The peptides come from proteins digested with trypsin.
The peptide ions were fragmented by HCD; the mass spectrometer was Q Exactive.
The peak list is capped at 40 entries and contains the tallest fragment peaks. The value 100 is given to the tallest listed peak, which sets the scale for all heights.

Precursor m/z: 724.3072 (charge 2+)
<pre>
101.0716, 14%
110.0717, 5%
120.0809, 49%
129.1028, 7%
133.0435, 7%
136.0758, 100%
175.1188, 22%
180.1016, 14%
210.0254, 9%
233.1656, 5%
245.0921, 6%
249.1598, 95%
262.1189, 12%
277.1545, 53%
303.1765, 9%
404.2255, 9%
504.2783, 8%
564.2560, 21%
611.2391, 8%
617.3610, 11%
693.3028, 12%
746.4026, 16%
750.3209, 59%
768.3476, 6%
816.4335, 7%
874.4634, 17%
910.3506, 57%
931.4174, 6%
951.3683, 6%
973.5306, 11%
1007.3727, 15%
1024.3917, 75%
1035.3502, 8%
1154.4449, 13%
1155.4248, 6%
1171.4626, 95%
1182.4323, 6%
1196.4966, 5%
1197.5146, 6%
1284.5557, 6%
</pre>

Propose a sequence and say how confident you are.
YLFNC[Carbamidomethyl]GEC[Carbamidomethyl]TQR (confidence 99%)

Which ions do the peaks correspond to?
101.0716 imm(Q), 120.0809 imm(F), 133.0435 imm(C(cam)), 136.0758 imm(Y), 175.1188 y1, 249.1598 a2, 262.1189 int(FN), 277.1545 b2, 303.1765 y2, 404.2255 y3, 564.2560 y4, 693.3028 y5, 750.3209 y6, 910.3506 y7, 1007.3727 y8-17, 1024.3917 y8, 1154.4449 y9-17, 1171.4626 y9, 1284.5557 y10

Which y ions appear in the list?
y1, y2, y3, y4, y5, y6, y7, y8, y9 and y10.

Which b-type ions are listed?
b2.